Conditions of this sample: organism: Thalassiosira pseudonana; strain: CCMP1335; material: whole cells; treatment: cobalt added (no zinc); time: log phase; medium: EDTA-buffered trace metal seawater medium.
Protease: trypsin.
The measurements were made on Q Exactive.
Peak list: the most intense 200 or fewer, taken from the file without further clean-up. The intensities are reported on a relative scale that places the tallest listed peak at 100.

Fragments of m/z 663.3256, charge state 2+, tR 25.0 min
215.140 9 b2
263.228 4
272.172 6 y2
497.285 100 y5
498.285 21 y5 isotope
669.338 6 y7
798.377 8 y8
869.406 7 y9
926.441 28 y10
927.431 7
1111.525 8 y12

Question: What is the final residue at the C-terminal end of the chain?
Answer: That is arginine (R).

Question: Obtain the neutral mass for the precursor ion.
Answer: 1324.637 Da; that is (m/z − 1.00728) times 2.

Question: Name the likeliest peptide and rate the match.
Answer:
  LTGQGAEGDPGAPR, near certain

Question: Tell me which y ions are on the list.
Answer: y2, y5, y7, y8, y9, y10 and y12.

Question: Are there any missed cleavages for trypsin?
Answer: It has none.

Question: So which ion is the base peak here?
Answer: The identity of the m/z 497.285 peak is y5: the last 5 residues (PGAPR), charge 1+.

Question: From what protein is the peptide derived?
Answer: DnaJ chaperone (THAPSDRAFT_260991, B8BR60, Thalassiosira pseudonana), residues 200 to 213.